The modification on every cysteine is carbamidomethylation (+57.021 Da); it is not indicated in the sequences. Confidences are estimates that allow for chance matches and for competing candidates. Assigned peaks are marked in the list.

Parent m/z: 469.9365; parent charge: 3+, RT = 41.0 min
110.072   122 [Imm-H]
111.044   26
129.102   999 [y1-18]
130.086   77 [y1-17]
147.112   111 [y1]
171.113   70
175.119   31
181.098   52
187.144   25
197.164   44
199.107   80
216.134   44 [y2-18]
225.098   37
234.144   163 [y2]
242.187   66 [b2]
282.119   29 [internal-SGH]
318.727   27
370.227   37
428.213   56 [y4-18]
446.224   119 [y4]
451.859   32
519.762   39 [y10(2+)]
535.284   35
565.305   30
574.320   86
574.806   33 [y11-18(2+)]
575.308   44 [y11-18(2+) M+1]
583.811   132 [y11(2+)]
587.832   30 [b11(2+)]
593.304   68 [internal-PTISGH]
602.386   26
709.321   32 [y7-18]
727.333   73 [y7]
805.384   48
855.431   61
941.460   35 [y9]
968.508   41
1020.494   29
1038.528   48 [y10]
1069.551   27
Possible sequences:
  KIKPTISGHPDSK (confidence 0.99)
Calculated monoisotopic mass: 1406.7882 Da
Precursor mass error: -0.3 ppm
Explained intensity: 73%
Backbone bonds with an ion: 7 of 12
Measured neutral mass: 1406.788 Da

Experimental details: The sample was sourced from Homo sapiens. Sample details: material: ejaculated spermatozoa. The method of fragmentation was HCD.